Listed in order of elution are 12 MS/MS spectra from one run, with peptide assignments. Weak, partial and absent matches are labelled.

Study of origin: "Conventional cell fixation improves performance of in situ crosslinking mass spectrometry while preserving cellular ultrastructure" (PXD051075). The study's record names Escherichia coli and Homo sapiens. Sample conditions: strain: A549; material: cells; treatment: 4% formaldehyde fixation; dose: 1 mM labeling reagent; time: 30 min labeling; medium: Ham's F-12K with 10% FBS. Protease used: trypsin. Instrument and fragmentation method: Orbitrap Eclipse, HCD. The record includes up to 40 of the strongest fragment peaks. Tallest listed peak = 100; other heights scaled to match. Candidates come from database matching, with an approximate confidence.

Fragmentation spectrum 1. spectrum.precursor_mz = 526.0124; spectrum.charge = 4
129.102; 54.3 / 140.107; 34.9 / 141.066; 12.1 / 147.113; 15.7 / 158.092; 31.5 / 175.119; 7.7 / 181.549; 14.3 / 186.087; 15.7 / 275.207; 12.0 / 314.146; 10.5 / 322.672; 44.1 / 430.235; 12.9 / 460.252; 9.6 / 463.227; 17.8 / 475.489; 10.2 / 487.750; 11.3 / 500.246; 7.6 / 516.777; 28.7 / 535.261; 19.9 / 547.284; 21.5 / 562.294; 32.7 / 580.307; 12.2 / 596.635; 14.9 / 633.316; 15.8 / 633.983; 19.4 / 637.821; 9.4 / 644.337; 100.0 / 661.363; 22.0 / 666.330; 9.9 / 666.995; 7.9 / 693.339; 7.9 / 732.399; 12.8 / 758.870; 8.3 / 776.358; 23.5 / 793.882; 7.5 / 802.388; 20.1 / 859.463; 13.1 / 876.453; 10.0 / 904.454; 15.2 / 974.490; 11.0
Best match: NAQK[Propionyl]SNQN[Deamidated]GKDSKPSSTPR
P(correct): 90%
Chemical formula: C84H141N29O34
Explained intensity: 51%
Source protein: Nucleophosmin (NPM1, P06748)
Precursor neutral mass: 2100.020 Da
Matched peaks: 158.092 a2 | 175.119 y1 | 186.087 b2 | 314.146 b3 | 322.672 y6++ | 430.235 y8++ | 460.252 y4 | 487.750 y9++ | 535.261 y15+++ | 547.284 y5 | 580.307 y11++ | 596.635 y16+++ | 637.821 y12++ | 644.337 y6 | 693.339 y13-NH3++ | 758.870 y14++ | 793.882 y15-NH3++ | 802.388 y15++ | 859.463 y8 | 974.490 y9

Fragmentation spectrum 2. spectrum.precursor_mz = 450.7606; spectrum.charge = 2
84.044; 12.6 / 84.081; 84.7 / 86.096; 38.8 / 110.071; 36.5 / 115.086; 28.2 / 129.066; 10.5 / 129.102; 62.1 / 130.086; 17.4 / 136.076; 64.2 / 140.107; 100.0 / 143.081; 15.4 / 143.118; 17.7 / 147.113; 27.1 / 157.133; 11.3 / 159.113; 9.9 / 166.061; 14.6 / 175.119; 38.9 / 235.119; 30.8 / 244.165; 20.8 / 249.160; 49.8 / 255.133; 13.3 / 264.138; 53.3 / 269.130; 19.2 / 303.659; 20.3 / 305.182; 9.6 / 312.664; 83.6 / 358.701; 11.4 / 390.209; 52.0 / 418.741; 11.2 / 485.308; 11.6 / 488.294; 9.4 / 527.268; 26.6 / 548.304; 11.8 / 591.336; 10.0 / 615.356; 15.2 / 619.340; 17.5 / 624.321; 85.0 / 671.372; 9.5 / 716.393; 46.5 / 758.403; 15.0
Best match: K[Propionyl]PATAAGTK
P(correct): 35%
Next best: [Propionyl]-KPATAAGTK [5%]; another sequence or form [60%]
The site of the modification is ambiguous.
Precursor neutral mass: 899.507 Da
Matched peaks for the leading candidate: 84.081 imm(K-NH3) | 129.102 y1-H2O | 130.086 y1-NH3 | 147.113 y1 | 157.133 a1 | 305.182 y3 | 358.701 y8++ | 548.304 y6 | 619.340 y7 | 716.393 y8

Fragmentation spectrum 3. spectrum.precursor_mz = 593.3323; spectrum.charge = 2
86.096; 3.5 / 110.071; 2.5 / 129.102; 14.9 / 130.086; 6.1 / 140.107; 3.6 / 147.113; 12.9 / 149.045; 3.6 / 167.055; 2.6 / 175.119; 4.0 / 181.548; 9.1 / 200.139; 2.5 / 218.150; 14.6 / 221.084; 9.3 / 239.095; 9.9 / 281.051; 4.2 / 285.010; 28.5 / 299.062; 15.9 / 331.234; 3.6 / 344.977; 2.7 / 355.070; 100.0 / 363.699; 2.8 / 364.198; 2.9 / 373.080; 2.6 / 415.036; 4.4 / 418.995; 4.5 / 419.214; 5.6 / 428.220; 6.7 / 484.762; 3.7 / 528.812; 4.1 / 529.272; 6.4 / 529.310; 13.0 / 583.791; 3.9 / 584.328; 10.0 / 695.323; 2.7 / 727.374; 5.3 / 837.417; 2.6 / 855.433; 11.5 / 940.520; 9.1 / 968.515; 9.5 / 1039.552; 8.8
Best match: EK[Propionyl]RQEQIAK
P(correct): 85%
Next best: another sequence or form [15%]
Chemical formula: C50H88N16O17
Explained intensity: 36%
Source protein: Small ribosomal subunit protein eS6 (RPS6, P62753)
Precursor neutral mass: 1184.650 Da
Matched peaks: 86.096 imm(L/I) | 129.102 y1-H2O | 130.086 y1-NH3 | 147.113 y1 | 200.139 y2-H2O | 218.150 y2 | 331.234 y3 | 419.214 b6-H2O++ | 428.220 b6++ | 484.762 b7++ | 528.812 y8++ | 584.328 precursor-H2O++ | 727.374 b5 | 837.417 b6-H2O | 855.433 b6 | 940.520 a7 | 968.515 b7 | 1039.552 b8

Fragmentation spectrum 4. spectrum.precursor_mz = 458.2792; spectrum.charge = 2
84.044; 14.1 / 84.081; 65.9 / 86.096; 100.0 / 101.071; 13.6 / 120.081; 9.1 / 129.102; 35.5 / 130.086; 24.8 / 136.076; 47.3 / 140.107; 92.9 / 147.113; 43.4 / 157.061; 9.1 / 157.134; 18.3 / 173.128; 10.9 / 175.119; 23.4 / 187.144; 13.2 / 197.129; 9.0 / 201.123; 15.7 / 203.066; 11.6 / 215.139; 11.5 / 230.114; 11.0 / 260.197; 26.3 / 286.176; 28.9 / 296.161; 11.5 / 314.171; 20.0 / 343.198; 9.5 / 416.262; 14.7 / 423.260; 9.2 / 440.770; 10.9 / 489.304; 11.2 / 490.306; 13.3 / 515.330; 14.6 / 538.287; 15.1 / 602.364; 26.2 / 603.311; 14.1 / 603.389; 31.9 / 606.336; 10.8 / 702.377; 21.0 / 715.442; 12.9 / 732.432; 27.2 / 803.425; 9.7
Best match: K[Propionyl]ELTQIK
P(correct): 80%
Next best: ELALQTLK [5%]; another sequence or form [15%]
More than one peptide fits the precursor and some of the fragments.
Precursor neutral mass: 914.544 Da
Matched peaks for the leading candidate: 84.044 imm(E-H2O) | 84.081 imm(K-NH3) | 86.096 imm(L/I) | 101.071 imm(Q) | 129.102 y1-H2O | 130.086 y1-NH3 | 147.113 y1 | 157.134 a1 | 260.197 y2 | 286.176 a2 | 296.161 b2-H2O | 314.171 b2 | 343.198 internal-LTQ | 489.304 y4

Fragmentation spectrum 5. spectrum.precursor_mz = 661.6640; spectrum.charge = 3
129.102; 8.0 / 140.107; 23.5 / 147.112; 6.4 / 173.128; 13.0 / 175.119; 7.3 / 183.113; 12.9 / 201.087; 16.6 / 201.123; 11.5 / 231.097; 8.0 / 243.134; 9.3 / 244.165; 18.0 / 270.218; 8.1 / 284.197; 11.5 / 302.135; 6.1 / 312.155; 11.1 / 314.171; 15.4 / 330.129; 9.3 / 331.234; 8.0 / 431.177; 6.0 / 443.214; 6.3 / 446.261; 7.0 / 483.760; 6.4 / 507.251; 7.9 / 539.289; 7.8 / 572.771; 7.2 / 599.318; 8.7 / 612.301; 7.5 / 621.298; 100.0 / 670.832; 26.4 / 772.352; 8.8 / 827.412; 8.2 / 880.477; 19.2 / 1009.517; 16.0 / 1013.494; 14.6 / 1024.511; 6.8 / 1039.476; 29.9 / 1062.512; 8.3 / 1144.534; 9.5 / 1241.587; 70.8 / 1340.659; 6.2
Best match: VTEAEIVPMGK[Propionyl]NSHC[Carbamidomethyl]VR
P(correct): 90%
Chemical formula: C83H139N25O27S2
Explained intensity: 66%
Source protein: Filamin-B (FLNB, O75369)
Precursor neutral mass: 1981.970 Da
Matched peaks: 173.128 a2 | 175.119 y1 | 183.113 b2-H2O | 201.087 internal-EA | 201.123 b2 | 231.097 internal-TE | 243.134 internal-EI | 302.135 internal-TEA | 312.155 b3-H2O | 314.171 internal-AEI | 330.129 internal-EAE | 431.177 internal-TEAE | 443.214 internal-EAEI | 507.251 y8++ | 572.771 y9++ | 621.298 y10++ | 670.832 y11++ | 772.352 y6 | 827.412 y14++ | 1013.494 y8 | 1144.534 y9 | 1241.587 y10 | 1340.659 y11

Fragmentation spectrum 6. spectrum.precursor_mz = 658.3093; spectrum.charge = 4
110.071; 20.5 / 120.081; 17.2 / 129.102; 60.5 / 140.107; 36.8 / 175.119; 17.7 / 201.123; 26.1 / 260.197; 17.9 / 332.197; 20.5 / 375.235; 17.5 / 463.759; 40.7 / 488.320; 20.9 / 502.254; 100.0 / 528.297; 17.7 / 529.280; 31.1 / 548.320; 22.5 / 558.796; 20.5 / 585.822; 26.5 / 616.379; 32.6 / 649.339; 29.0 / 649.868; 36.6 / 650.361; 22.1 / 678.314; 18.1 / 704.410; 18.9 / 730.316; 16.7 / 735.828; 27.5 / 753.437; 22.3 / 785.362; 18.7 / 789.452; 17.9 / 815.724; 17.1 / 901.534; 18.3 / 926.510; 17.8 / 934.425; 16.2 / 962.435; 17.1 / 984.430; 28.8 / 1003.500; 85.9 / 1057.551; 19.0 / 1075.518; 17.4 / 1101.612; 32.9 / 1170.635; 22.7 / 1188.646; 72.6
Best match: unassigned
Precursor neutral mass: 2629.208 Da

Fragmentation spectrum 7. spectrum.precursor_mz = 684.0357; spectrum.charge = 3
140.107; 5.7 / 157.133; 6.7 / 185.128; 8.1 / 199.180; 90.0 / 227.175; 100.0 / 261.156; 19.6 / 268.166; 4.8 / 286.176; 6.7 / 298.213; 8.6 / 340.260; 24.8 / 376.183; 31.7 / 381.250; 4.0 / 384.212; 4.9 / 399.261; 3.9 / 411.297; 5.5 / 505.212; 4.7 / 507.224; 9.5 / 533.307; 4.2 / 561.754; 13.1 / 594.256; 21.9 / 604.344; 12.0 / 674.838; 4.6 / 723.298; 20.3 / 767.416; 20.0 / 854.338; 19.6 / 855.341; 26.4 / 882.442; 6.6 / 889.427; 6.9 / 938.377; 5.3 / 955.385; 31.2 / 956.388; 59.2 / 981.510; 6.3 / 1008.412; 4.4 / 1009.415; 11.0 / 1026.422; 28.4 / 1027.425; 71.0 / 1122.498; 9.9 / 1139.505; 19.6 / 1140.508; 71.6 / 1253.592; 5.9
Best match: LLDAQLSTGGIVDPSK[Propionyl]SHR
P(correct): 35%
Next best: another sequence or form [65%]
Precursor neutral mass: 2049.085 Da
Matched peaks: 199.180 a2 | 227.175 b2 | 384.212 y6++ | 767.416 y6 | 882.442 y7 | 981.510 y8

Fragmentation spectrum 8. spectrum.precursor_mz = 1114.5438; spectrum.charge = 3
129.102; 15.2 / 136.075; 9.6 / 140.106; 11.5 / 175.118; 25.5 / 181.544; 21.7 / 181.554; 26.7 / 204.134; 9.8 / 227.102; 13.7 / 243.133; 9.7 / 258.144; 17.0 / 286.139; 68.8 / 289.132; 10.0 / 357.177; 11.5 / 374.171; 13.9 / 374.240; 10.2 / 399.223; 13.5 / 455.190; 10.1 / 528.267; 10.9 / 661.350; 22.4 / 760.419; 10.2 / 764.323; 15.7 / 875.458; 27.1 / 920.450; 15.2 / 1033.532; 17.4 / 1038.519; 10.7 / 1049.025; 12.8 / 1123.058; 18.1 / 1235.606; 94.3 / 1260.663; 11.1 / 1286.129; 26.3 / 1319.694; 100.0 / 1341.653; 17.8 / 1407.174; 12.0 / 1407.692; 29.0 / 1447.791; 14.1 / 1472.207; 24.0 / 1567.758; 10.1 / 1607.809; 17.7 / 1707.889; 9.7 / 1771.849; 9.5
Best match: DGLLENQTPEFFQDVC[Carbamidomethyl]KPK[Propionyl]YSGTLNLDR at M+1
P(correct): 40%
Next best: another sequence or form [60%]
Precursor neutral mass: 3340.610 Da (M+1 peak)
Matched peaks: 136.075 imm(Y) | 175.118 y1 | 227.102 internal-PE | 243.133 internal-LE | 258.144 a3 | 286.139 b3 | 289.132 internal-C[Carbamidomethyl]K | 357.177 internal-LEN | 374.171 internal-PEF | 399.223 b4 | 528.267 b5 | 764.323 internal-PEFFQD | 875.458 y8 | 1038.519 y9 | 1049.025 y17++ | 1235.606 y20++ | 1286.129 y21++ | 1319.694 y11 | 1341.653 y22-NH3++ | 1407.174 y23++ | 1447.791 y12 | 1607.809 y13

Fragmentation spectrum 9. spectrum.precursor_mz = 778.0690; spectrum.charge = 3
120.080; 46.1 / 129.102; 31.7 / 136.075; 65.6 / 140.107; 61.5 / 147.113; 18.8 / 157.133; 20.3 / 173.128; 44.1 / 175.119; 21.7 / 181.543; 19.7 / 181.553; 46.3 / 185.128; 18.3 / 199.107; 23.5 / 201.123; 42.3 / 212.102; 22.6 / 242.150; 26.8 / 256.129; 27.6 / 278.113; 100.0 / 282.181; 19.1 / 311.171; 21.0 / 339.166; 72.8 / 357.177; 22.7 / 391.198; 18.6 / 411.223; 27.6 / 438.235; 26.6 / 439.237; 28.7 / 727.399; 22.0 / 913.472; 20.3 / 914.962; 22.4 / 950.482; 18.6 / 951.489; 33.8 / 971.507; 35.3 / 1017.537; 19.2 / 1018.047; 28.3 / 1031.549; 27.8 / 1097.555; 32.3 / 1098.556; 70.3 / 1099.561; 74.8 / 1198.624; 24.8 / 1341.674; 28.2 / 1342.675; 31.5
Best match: YNILGTNTIMDKMMVAGFK[Carbamidomethyl]K
P(correct): 10%
Next best: YNILGTNTIMDK[Carbamidomethyl]MMVAGFKK [10%]; YNILGTNTIMDKMM[Carbamidomethyl]VAGFKK [5%]; another sequence or form [75%]
The site of the modification is ambiguous.
Precursor neutral mass: 2331.185 Da
Matched peaks for the leading candidate: 120.080 imm(F) | 129.102 y1-H2O | 136.075 imm(Y) | 147.113 y1 | 278.113 b2 | 391.198 b3 | 914.962 y16++ | 951.489 y8-NH3 | 971.507 y17++ | 1342.675 y11

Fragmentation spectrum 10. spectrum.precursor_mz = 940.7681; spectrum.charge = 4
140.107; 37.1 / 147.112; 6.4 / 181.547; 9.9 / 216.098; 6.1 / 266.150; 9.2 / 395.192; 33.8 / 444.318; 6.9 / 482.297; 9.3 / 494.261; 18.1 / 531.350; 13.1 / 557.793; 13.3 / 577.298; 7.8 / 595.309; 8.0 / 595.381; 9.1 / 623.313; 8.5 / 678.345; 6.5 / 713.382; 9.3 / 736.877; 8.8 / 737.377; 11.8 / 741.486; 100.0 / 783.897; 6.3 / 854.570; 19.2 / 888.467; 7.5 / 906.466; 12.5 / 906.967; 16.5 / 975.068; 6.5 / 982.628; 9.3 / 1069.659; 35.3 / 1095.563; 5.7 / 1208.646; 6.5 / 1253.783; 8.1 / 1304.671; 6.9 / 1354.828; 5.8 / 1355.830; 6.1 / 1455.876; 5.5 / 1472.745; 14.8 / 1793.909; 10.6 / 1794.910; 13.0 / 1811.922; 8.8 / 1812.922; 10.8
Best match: EPLPPIQQHIWNMLNPPAEVTTK[Propionyl]SQIPLSK[Propionyl]IK
P(correct): 40%
Next best: another sequence or form [60%]
Precursor neutral mass: 3759.043 Da
Matched peaks: 147.112 y1 | 216.098 internal-SQ | 266.150 internal-PPA | 395.192 internal-PPAE | 444.318 y3 | 482.297 internal-PLSK[Propionyl] | 494.261 internal-PPAEV | 531.350 y4 | 595.309 internal-PPAEVT | 595.381 internal-PLSK[Propionyl]I | 741.486 y6 | 783.897 b13-H2O++ | 854.570 y7 | 906.466 b15++ | 906.967 b15++ M+1 | 975.068 y17++ | 982.628 y8 | 1069.659 y9 | 1253.783 y10 | 1354.828 y11 | 1355.830 y11 M+1 | 1455.876 y12 | 1793.909 b15-H2O | 1794.910 b15-NH3 | 1811.922 b15 | 1812.922 b15 M+1

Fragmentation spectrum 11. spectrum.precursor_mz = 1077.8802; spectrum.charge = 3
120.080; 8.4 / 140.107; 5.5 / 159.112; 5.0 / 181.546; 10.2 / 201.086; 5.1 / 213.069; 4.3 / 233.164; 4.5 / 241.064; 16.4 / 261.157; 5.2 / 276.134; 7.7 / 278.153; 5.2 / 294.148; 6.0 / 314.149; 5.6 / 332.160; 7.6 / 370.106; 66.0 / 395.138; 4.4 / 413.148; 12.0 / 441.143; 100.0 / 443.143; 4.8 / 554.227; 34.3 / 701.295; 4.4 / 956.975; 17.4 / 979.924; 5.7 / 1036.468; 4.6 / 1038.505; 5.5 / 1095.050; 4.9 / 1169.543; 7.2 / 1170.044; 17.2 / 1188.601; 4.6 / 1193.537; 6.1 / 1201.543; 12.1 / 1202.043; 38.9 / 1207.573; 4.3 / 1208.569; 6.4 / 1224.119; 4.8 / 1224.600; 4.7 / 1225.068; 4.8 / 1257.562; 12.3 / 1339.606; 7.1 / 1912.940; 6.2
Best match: SVNSLDGLASVLYPGC[Carbamidomethyl]DTLDKVFTYAKNK[Propionyl]
P(correct): 15%
Next best: SVNSLDGLASVLYPGC[Carbamidomethyl]DTLDK[Propionyl]VFTYAKNK [10%]; SVNSLDGLASVLYPGC[Carbamidomethyl]DTLDKVFTYAK[Propionyl]NK [10%]; another sequence or form [65%]
The site of the modification is ambiguous.
Precursor neutral mass: 3230.619 Da
Matched peaks for the leading candidate: 120.080 imm(F) | 159.112 a2 | 956.975 y16++ | 1038.505 y17++ | 1095.050 y18++ | 1912.940 y16

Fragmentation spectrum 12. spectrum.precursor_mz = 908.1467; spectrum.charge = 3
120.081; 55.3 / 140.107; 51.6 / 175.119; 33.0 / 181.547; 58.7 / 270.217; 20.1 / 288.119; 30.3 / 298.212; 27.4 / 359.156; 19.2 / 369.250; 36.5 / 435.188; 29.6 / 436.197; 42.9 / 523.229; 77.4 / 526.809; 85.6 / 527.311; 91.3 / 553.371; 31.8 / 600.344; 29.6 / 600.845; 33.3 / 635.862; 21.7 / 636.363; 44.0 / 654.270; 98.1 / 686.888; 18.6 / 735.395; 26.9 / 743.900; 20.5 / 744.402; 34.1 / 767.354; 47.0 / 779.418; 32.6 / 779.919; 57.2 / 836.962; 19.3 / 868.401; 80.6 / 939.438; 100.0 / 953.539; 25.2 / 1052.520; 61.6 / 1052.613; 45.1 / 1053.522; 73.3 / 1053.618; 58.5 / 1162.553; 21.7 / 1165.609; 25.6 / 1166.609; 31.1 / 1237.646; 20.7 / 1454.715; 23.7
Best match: K[Propionyl]LAK[Propionyl]TQGNVFATDAILATLMSC[Carbamidomethyl]TR
P(correct): 45%
Next best: [Propionyl]-KLAK[Propionyl]TQGNVFATDAILATLMSC[Carbamidomethyl]TR [40%]
The site of the modification is ambiguous.
Source protein: Eukaryotic translation initiation factor 3 subunit D (EIF3D, O15371)
Precursor neutral mass: 2721.418 Da
Matched peaks for the leading candidate: 120.081 imm(F) | 175.119 y1 | 270.217 a2 | 288.119 internal-ATD | 298.212 b2 | 359.156 internal-ATDA | 369.250 b3 | 435.188 internal-FATD | 436.197 y3 | 523.229 y4 | 526.809 b9++ | 527.311 b9++ M+1 | 553.371 b4 | 600.344 b10++ | 600.845 b10++ M+1 | 635.862 b11++ | 654.270 y5 | 743.900 b13++ | 744.402 b13++ M+1 | 767.354 y6 | 779.418 b14++ | 779.919 b14++ M+1 | 868.401 y7 | 939.438 y8 | 953.539 b8 | 1052.520 y9 | 1052.613 b9 | 1053.522 y9 M+1 | 1053.618 b9 M+1 | 1165.609 y10 | 1166.609 y10 M+1